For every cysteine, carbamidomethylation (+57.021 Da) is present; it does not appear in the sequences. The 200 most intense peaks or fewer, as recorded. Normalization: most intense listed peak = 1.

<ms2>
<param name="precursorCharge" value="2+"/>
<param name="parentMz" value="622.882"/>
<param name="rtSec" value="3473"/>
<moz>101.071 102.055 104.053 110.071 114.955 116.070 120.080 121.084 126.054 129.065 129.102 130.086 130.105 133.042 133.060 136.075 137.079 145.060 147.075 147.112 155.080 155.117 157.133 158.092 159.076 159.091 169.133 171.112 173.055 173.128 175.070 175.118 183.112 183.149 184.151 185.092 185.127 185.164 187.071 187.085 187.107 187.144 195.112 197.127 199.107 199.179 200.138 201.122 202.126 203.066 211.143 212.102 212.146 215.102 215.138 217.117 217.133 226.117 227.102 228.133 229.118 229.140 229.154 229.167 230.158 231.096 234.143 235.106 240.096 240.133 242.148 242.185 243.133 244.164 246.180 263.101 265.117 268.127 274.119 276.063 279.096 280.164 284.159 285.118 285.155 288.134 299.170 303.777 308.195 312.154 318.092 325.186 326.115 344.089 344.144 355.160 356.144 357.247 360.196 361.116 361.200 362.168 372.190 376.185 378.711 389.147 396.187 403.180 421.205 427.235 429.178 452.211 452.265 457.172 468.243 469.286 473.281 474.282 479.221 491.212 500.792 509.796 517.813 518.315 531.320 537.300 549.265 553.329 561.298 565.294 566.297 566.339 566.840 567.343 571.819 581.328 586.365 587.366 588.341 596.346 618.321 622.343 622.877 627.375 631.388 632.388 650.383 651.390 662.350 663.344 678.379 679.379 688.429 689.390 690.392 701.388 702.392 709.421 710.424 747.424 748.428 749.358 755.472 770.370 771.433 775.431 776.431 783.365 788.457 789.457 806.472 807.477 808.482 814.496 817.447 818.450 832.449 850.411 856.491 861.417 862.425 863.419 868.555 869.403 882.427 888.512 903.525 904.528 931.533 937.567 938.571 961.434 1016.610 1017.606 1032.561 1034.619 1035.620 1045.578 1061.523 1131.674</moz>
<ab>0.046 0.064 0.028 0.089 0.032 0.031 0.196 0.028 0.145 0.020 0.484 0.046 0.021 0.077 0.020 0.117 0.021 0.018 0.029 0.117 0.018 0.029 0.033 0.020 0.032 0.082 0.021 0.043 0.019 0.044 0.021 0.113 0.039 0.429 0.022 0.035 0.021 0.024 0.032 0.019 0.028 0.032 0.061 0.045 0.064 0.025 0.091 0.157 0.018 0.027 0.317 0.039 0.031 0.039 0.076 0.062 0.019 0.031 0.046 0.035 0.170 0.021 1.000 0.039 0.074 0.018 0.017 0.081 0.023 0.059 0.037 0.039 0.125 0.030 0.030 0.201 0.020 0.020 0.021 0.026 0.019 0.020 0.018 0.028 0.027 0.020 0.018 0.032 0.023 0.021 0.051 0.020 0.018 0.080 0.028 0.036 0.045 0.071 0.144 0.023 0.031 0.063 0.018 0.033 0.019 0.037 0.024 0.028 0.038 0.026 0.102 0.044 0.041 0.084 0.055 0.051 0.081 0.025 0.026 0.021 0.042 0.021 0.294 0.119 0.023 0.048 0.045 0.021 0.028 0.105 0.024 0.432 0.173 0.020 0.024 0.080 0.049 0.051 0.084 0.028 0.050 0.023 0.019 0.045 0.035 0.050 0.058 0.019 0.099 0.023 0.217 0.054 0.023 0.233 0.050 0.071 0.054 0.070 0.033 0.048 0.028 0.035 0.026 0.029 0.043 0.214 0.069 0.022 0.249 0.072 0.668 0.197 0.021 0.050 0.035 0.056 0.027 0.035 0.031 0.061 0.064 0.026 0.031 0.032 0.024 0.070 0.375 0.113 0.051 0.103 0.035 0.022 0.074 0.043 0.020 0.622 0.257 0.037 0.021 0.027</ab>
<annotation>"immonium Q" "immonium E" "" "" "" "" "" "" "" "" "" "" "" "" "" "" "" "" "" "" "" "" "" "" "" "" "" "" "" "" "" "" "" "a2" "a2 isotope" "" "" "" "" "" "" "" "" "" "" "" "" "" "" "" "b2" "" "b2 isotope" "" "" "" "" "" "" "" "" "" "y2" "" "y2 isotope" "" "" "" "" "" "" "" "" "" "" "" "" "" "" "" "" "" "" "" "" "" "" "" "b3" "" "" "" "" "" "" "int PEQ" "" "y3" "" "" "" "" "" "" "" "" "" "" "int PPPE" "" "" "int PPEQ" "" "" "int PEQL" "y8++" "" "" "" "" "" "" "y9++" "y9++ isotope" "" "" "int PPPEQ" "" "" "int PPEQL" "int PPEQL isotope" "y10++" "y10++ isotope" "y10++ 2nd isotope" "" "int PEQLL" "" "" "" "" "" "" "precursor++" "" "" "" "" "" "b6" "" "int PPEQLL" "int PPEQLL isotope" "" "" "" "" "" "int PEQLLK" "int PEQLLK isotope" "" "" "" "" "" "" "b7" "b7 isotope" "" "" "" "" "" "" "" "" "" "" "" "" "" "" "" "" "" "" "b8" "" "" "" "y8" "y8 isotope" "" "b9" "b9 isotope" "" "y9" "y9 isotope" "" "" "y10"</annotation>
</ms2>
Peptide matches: {"IPPPEQLLKPL": "99%"}
Formula: C60H101N13O15
Calculated monoisotopic mass: 1243.7540 Da
Matched intensity: 38%
Backbone bonds with an ion: 7 of 10

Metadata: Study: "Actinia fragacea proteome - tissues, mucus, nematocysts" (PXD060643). The analysed material came from Actinia fragacea. The sample: extract: SDT buffer protein extract, trypsin digest. The digesting enzyme was trypsin. Setup: Q Exactive HF, HCD.